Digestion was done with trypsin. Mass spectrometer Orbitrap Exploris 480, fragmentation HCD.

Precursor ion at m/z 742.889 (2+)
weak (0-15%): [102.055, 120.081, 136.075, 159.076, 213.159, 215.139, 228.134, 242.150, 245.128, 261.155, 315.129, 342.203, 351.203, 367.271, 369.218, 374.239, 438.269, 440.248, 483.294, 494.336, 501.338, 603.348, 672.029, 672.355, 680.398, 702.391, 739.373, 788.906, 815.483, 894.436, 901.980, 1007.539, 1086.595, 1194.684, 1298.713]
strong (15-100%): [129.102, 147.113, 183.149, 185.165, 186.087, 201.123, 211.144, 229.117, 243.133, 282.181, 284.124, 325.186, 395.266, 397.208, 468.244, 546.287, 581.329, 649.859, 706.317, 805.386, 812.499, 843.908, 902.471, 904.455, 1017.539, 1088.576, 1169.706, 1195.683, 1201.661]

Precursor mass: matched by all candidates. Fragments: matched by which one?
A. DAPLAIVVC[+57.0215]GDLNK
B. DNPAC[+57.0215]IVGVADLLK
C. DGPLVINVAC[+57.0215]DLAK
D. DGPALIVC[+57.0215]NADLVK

Option A. b and y ions that find a matching peak: 17 for A, 1 for B, 1 for C and 1 for D.

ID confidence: 99%
Identified fragments:
129.10 → y1-H2O
147.11 → y1
159.08 → a2
183.15 → internal PL-CO
185.17 → internal IV-CO
201.12 → internal DL-CO
211.14 → internal PL
213.16 → internal IV
228.13 → internal LN
229.12 → internal DL
261.16 → y2
282.18 → internal APL
284.12 → b3
374.24 → y3
395.27 → internal PLAI
397.21 → b4
440.25 → a5
468.24 → b5
494.34 → internal PLAIV
546.29 → y5
581.33 → b6
649.86 → y12^2
680.40 → b7
706.32 → y6
805.39 → y7
904.46 → y8
1017.54 → y9
1088.58 → y10
1201.66 → y11
1298.71 → y12